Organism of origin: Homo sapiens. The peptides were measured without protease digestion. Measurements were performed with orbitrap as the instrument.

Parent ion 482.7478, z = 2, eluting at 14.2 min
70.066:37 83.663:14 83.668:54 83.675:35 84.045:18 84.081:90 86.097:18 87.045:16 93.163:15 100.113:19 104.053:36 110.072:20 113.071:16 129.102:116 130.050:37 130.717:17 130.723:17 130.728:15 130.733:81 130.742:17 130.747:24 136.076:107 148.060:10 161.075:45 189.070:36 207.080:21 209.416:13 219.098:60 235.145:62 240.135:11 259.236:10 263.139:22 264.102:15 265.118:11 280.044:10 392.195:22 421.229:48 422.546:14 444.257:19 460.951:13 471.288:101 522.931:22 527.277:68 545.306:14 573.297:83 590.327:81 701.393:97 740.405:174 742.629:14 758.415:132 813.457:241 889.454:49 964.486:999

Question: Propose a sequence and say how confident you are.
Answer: RLSSEKGMG
Confidence in the match: very high, 99%
Alternative assignments: none in contention

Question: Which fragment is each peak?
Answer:
m/z 84.045: Imm-E-H2O
m/z 84.081: Imm-K-NH3
m/z 86.097: Imm-L/I
m/z 104.053: Imm-M
m/z 189.070: y2-H2O
m/z 207.080: y2
m/z 264.102: y3
m/z 392.195: y4
m/z 444.257: b4
m/z 545.306: a5
m/z 573.297: b5
m/z 701.393: b6
m/z 740.405: b7-H2O
m/z 758.415: b7
m/z 889.454: b8
m/z 964.486: precursor

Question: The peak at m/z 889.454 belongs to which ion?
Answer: The signal at m/z 889.454 is annotated b8: the first 8 residues (RLSSEKGM), charge 1+.

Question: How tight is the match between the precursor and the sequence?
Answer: +0.3 ppm, based on a calculated m/z of 482.7477.

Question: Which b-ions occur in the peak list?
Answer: b4, b5, b6, b7 and b8.

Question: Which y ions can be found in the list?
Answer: y2, y3 and y4.